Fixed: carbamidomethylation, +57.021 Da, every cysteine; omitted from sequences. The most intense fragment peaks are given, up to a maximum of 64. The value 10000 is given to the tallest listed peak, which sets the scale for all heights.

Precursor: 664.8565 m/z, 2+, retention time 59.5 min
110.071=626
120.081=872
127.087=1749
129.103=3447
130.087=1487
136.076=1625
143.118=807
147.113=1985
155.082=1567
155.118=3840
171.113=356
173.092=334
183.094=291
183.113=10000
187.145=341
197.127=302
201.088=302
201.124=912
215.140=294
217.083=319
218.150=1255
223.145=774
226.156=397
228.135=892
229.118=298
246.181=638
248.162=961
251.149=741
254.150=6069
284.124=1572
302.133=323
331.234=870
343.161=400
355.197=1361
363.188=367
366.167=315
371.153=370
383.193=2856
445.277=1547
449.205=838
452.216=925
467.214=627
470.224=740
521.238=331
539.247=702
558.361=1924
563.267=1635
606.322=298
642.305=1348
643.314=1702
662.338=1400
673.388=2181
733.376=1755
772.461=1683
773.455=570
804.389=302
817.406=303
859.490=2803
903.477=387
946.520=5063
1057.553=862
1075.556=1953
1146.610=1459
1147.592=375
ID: [+26.0157]-VGAESSVDINLAK, probability 0.85
PTMs: an acetaldehyde adduct on the N-terminus
Protein match: Bifunctional carbon monoxide dehydrogenase/acetyl-CoA synthase, subunit delta (CD630_07250, Q189S1)
Protein positions: 178-190
Order not shown by the fragments: V1-G2
Assigned peaks:
129.103 y1-H2O
130.087 y1-NH3
147.113 y1
155.118 a2
173.092 int. AE-CO
183.113 b2
201.088 int. AE
201.124 y2-NH3
217.083 int. ES
218.150 y2
226.156 a3
228.135 int. IN
229.118 int. DI
254.150 b3
284.124 int. SVD-H2O
302.133 int. SVD
331.234 y3
343.161 int. DIN
355.197 a4
383.193 b4
445.277 y4
452.216 b5-H2O
470.224 b5
539.247 b6-H2O
558.361 y5
673.388 y6
772.461 y7
859.490 y8
946.520 y9
1057.553 y10-H2O
1075.556 y10
1146.610 y11

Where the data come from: The sample originates from Clostridioides difficile 630. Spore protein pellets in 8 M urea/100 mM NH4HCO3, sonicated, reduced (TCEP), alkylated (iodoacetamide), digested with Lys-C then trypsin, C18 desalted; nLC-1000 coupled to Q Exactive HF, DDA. The sample: strain: 630; material: spores; extract: total spore proteins, urea 8 M. The digest was prepared with trypsin. Note that the data were acquired on Q Exactive HF with HCD fragmentation.